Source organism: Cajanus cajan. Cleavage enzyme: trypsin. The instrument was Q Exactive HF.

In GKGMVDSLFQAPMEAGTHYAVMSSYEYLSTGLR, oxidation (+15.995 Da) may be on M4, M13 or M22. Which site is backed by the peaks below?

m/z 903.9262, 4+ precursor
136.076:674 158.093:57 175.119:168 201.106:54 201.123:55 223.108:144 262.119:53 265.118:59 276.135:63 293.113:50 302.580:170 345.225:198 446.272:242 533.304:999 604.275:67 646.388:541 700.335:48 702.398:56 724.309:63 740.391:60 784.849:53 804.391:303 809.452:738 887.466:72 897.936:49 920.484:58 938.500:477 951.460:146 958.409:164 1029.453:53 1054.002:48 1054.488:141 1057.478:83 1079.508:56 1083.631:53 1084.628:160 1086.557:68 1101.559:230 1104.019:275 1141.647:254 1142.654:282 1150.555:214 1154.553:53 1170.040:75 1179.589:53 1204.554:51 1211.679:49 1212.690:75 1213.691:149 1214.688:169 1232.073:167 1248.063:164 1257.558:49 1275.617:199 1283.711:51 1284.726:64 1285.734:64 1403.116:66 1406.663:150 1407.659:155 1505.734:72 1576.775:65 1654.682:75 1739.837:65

Ion evidence (b8 at 804.391, b11 at 1150.555 and y22^2+ at 1232.073) fits M4, not M13. Checked against b8 at 804.391, b21^2+ at 1104.019 and b11 at 1150.555: M4 fits, no fit for M22. The modification resides on M4; written in full, GKGM(ox)VDSLFQAPMEAGTHYAVMSSYEYLSTGLR.

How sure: confident, 99%
Peak assignments:
mz,ion
136.076,immonium Y
158.093,y1-NH3
175.119,y1
201.123,internal SL
265.118,internal YE-CO
276.135,internal FQ
293.113,internal YE
345.225,y3
446.272,y4
533.304,y5
604.275,b6
646.388,y6
740.391,b8-CH4SO
804.391,b8
809.452,y7
887.466,b9-CH4SO
920.484,y8-H2O
938.500,y8
951.460,b9
1054.488,b20^2+
1079.508,b10
1086.557,b11-CH4SO
1101.559,y9
1104.019,b21^2+
1150.555,b11
1232.073,y22^2+
1248.063,b24-NH3^2+
1275.617,y11
1406.663,y12
1407.659,y12 isotope
1505.734,y13
1576.775,y14
1739.837,y15